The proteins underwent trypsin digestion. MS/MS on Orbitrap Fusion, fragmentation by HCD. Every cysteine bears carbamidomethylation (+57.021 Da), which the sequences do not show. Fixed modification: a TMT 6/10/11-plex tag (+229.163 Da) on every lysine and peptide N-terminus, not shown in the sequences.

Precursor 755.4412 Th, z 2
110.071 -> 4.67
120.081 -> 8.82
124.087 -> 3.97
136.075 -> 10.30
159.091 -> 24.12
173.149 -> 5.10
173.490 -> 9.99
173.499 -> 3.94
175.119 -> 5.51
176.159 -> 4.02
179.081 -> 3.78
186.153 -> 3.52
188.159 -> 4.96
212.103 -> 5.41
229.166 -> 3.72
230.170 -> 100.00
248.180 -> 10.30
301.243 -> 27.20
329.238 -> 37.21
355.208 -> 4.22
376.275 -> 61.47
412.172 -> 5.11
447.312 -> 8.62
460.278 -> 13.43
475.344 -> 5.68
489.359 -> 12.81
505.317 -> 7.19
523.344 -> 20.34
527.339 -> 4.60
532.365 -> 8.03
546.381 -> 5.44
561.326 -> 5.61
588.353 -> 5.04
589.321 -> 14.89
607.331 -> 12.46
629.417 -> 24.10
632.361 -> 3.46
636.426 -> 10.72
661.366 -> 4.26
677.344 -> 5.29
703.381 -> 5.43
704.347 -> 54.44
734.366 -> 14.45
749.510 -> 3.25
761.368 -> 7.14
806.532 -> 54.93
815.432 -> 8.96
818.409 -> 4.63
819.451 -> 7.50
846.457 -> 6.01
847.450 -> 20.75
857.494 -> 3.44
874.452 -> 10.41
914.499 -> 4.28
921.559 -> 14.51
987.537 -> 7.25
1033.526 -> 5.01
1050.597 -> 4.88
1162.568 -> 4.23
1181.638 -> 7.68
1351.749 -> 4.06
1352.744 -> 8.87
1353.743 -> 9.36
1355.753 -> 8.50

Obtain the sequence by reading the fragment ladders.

The uncharged mass of the precursor at m/z 755.4412 (2+) is 1508.868 Da.

The y ions, taken from the C-terminus, build up from water plus a proton (19.018):
y1 376.275: +357.257 = K(+229.16)
y2 523.344: +147.069 = F
y3 636.426: +113.082 = L/I
y4 749.510: +113.084 = L/I
y5 806.532: +57.022 = G
y6 921.559: +115.027 = a mass that would fit D
y7 1050.597: +129.038 = E
y8 1181.638: +131.041 = M
Final y -> MH+: 328.24 = V with the terminal +229.16

We read the b series from the N-terminus, starting from a proton (1.007):
b1 329.238: +328.231 = V with the terminal +229.16
b2 460.278: +131.040 = M
b3 589.321: +129.043 = E
b4 704.347: +115.026 = a mass that would fit D
b5 761.368: +57.021 = G
b6 874.452: +113.084 = L/I
b7 987.537: +113.085 = L/I
End of the b ladder to MH+ - H2O: 504.33 = a mass that would fit F + K(+229.16)

From these steps alone: VME[gap 115.026]GLLFK. Mass does not tell L from I, so L stands for either.

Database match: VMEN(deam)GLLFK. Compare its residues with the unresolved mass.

115.026 Da is N(deam), whose residues add up to 115.027.
Whole peptide: calculated 1508.868 Da, measured 1508.868.

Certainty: very high, 99%
Ion assignments: 120.081: immonium F; 230.170: intact tag; 301.243: a1; 329.238: b1; 376.275: y1; 460.278: b2; 523.344: y2; 561.326: a3; 589.321: b3; 636.426: y3; 704.347: b4; 749.510: y4; 761.368: b5; 806.532: y5; 846.457: a6; 874.452: b6; 921.559: y6; 987.537: b7; 1050.597: y7; 1181.638: y8